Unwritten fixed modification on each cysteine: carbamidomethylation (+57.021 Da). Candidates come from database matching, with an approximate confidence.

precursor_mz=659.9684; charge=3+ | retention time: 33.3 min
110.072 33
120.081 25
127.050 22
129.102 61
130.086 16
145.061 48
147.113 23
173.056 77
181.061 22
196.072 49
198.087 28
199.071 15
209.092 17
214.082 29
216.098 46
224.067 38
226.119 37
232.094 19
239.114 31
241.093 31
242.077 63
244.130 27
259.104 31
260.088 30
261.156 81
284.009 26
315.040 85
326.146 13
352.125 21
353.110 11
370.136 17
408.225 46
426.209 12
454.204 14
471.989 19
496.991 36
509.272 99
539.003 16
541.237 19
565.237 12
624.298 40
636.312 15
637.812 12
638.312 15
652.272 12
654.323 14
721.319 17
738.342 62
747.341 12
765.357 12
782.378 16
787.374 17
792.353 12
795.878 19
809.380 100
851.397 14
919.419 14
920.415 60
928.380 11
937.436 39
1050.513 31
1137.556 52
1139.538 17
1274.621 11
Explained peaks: 110.072 H immonium, 120.081 F immonium, 129.102 y1-H2O, 130.086 y1-NH3, 145.061 a2, 147.113 y1, 173.056 b2, 198.087 int. SQ-H2O, 216.098 int. SQ, 232.094 a3, 239.114 int. TH, 242.077 b3-H2O, 244.130 y2-NH3, 260.088 b3, 261.156 y2, 326.146 int. THS, 370.136 b4-H2O, 408.225 y3, 454.204 int. SQTH, 509.272 y4, 624.298 y5, 637.812 y11(2+), 638.312 y11(2+) isotope, 721.319 y6-NH3, 738.342 y6, 787.374 y14-NH3(2+), 792.353 y7-NH3, 795.878 y14(2+), 809.380 y7, 851.397 y15-NH3(2+), 919.419 y8-H2O, 920.415 y8-NH3, 928.380 b9, 937.436 y8, 1050.513 y9, 1137.556 y10, 1274.621 y11
Assignment: N(+0.98)GSQSQTHSLQANDTFNK (confidence 0.98)
Formula: C80H124N26O33
Source protein: Rho guanine nucleotide exchange factor 3 (ARHGEF3, Q9NR81)
Location: 420-437
Observed mass: 1976.883 Da

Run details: The sample originates from Homo sapiens. Protein cleavage by trypsin. Fragment ions were generated by HCD.